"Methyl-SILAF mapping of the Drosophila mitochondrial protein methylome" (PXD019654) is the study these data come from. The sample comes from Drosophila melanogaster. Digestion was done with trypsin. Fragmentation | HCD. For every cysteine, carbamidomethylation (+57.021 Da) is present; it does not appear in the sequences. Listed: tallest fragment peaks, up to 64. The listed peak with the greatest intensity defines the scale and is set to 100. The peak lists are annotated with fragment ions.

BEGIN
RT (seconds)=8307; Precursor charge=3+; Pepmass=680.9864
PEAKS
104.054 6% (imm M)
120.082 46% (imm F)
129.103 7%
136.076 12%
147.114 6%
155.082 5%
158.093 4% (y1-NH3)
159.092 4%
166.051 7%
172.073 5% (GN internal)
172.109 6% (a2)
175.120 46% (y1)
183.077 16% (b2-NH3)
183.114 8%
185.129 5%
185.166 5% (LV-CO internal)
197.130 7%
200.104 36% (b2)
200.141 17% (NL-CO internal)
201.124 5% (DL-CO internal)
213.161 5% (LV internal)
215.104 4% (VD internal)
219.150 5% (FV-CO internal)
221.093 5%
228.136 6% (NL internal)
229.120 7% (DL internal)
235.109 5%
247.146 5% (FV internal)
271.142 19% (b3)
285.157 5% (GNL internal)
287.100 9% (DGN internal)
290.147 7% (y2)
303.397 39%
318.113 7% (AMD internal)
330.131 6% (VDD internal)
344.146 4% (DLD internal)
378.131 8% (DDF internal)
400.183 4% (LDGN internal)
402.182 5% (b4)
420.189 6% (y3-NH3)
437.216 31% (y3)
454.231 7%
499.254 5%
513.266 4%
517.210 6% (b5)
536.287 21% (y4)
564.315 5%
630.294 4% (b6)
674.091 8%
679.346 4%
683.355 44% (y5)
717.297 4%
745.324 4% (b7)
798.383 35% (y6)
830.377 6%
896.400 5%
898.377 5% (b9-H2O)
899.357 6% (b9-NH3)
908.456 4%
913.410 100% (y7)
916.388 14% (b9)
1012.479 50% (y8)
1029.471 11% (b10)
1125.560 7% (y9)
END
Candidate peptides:
1. AQAMDLDGNLVDDFVFDR [99%]
Mods: none
Calculated mass: 2039.9259 Da
Mass error: +5.6 ppm
Backbone bonds with an ion: 15 of 17
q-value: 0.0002
Protein: L-2-hydroxyglutarate dehydrogenase, mitochondrial (L2HGDH, Q9VJ28)
Location: 394-411
Species: Drosophila melanogaster
Neutral mass: 2039.937 Da